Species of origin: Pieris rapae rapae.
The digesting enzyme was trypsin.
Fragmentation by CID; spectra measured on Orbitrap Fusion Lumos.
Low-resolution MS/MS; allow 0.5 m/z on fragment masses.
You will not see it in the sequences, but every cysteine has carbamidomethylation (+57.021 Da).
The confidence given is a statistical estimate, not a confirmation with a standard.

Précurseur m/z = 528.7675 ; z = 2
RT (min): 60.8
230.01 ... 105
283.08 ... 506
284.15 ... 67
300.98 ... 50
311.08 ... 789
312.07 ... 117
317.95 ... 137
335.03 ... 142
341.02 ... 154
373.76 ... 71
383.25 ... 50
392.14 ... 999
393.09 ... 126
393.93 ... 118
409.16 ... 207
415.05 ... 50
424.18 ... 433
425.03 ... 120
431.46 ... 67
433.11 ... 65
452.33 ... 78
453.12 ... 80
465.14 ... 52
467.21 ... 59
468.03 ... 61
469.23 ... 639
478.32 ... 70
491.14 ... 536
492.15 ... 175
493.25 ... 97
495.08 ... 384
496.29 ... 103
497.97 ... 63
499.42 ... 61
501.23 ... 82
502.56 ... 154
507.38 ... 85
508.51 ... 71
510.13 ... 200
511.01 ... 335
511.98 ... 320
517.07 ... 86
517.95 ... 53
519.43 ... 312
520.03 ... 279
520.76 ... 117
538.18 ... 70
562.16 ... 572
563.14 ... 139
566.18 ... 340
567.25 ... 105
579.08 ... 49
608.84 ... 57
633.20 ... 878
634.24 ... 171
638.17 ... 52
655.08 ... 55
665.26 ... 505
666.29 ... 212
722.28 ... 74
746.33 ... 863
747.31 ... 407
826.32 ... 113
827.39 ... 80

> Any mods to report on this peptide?
No reportable modification.

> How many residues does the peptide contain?
9 residues in total.

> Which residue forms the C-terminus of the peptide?
R, that is, arginine.

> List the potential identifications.
YFIAAVGCR - secure

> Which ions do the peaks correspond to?
a2	283.08
b2	311.08
y2	335.03
y7(2+)	373.76
y3	392.14
y3 13C	393.09
b3	424.18
b3 13C	425.03
a4	467.21
y4	491.14
y4 13C	492.15
b4	495.08
parent-H2O(2+)	519.43
a5	538.18
y5	562.16
y5 13C	563.14
b5	566.18
b5 13C	567.25
y6	633.20
y6 13C	634.24
b6	665.26
b6 13C	666.29
b7	722.28
y7	746.33
y7 13C	747.31